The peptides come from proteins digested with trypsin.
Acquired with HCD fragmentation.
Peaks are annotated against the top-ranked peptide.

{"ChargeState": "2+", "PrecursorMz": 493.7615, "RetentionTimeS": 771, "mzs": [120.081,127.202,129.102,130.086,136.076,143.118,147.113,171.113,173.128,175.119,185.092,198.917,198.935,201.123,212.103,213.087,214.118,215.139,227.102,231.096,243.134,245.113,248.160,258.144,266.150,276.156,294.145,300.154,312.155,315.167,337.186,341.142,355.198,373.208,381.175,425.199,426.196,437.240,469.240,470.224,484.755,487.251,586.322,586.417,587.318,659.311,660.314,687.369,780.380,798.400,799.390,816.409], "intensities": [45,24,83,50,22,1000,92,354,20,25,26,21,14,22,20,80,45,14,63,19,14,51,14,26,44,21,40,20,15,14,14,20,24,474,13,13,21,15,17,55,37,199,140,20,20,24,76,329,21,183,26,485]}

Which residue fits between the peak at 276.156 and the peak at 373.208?
The match is proline (P): gap 97.052, residue mass 97.053.

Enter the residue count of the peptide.
The peptide has 9 residues.

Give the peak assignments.
m/z 129.102: y1-H2O
m/z 130.086: y1-NH3
m/z 143.118: a2
m/z 147.113: y1
m/z 171.113: b2
m/z 173.128: TV-CO internal
m/z 201.123: TV internal
m/z 212.103: NP internal
m/z 213.087: ET-H2O internal
m/z 214.118: VN internal
m/z 215.139: LE-CO internal
m/z 227.102: PE internal
m/z 231.096: ET internal
m/z 243.134: LE internal
m/z 258.144: y2-H2O
m/z 276.156: y2
m/z 300.154: b3
m/z 315.167: TVN internal
m/z 355.198: y3-H2O
m/z 373.208: y3
m/z 469.240: y4-H2O
m/z 470.224: y4-NH3
m/z 484.755: p-H2O²⁺
m/z 487.251: y4
m/z 586.322: y5
m/z 687.369: y6
m/z 798.400: y7-H2O
m/z 799.390: y7-NH3
m/z 816.409: y7

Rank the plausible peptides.
GLETVNPEK (secure, 99%)

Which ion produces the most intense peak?
m/z 143.118 is a2: the first 2 residues (GL), charge 1+, minus CO.

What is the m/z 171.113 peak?
You are looking at b2 at m/z 171.113, which corresponds to the first 2 residues (GL), charge 1+.